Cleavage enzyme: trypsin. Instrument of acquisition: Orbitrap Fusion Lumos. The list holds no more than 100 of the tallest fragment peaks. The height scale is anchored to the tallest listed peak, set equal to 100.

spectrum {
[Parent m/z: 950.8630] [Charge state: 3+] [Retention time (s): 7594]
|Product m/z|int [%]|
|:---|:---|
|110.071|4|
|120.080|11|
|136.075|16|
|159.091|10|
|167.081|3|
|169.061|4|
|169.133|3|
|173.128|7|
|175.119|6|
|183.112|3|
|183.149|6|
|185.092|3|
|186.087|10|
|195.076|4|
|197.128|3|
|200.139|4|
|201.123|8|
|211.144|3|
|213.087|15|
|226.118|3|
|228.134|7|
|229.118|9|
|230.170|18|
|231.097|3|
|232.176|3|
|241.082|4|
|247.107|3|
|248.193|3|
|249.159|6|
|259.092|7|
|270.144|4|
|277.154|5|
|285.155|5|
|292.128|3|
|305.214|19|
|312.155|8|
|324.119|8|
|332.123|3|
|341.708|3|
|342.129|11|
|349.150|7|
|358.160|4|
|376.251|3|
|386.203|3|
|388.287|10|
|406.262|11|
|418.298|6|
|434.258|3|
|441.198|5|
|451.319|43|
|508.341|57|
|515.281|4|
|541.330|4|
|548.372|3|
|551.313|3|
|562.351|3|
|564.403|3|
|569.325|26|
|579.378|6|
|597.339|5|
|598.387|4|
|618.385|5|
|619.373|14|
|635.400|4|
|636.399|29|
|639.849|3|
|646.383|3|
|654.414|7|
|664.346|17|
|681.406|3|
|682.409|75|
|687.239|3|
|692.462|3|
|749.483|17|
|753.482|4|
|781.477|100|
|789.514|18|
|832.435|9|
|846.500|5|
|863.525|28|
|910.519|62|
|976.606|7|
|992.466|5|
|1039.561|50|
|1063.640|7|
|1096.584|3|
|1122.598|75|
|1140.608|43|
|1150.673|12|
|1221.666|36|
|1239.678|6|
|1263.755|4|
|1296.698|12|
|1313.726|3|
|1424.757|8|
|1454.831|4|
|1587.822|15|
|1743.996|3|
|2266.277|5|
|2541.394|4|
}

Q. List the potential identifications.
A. (+304.21)-TYIVEETVGQYLSSINLQGK(+304.21) [99%]

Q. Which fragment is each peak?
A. immonium Y (136.075) | internal TV-CO (173.128) | internal TV-H2O (183.112) | internal GQ (186.087) | internal IN-CO (200.139) | internal TV (201.123) | internal ET-H2O (213.087) | internal IN (228.134) | internal VE (229.118) | internal ET (231.097) | internal EE-H2O (241.082) | internal YI-CO (249.159) | internal EE (259.092) | internal YI (277.154) | internal VGQ (285.155) | internal QY (292.128) | whole tag (305.214) | internal GQY (349.150) | internal VEE (358.160) | internal TVGQ (386.203) | b1+ (406.262) | y1+ (451.319) | y2+ (508.341) | a2+ (541.330) | b2-H2O+ (551.313) | b2+ (569.325) | y3-H2O+ (618.385) | y3-NH3+ (619.373) | y3+ (636.399) | a3+ (654.414) | b3+ (682.409) | y4+ (749.483) | a4+ (753.482) | b4+ (781.477) | y5-NH3+ (846.500) | y5+ (863.525) | b5+ (910.519) | y6+ (976.606) | b6+ (1039.561) | y7+ (1063.640) | b7-H2O+ (1122.598) | b7+ (1140.608) | y8+ (1150.673) | b8-H2O+ (1221.666) | b8+ (1239.678) | y9+ (1263.755) | b9+ (1296.698) | b10+ (1424.757) | b11+ (1587.822)

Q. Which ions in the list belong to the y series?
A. y1, y2, y3, y4, y5, y6, y7, y8 and y9.

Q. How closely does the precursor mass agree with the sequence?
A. A theoretical m/z of 950.8630 puts the error at 0.0 ppm.

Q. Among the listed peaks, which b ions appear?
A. b1, b2, b3, b4, b5, b6, b7, b8, b9, b10 and b11.

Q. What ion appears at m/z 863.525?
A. It is y5+ at m/z 863.525: the last 5 residues (NLQGK), charge 1+.